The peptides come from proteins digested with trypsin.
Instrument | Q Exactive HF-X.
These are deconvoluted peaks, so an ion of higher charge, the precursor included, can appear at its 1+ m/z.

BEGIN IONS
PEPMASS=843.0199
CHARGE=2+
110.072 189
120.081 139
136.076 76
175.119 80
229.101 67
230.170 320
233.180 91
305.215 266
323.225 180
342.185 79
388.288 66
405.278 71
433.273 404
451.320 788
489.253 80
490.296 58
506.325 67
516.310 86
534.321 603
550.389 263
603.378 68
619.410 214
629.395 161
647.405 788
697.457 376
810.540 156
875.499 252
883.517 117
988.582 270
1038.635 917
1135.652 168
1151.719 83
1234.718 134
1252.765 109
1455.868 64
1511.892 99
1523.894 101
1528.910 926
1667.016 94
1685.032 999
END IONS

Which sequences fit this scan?
(tmtpro)-QTLPMIFVK(tmtpro)
Match confidence: high, 99%
Competing matches: none

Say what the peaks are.
120.081 imm(F), 229.101 internal-PM, 305.215 cleaved tag, 342.185 internal-LPM, 405.278 a1, 433.273 b1, 451.320 y1, 489.253 internal-PMIF, 506.325 a2, 516.310 b2-H2O, 534.321 b2, 550.389 y2, 619.410 a3, 629.395 b3-H2O, 647.405 b3, 697.457 y3, 810.540 y4, 875.499 b5, 988.582 b6, 1038.635 y6, 1135.652 b7, 1151.719 y7, 1234.718 b8, 1252.765 y8, 1685.032 prec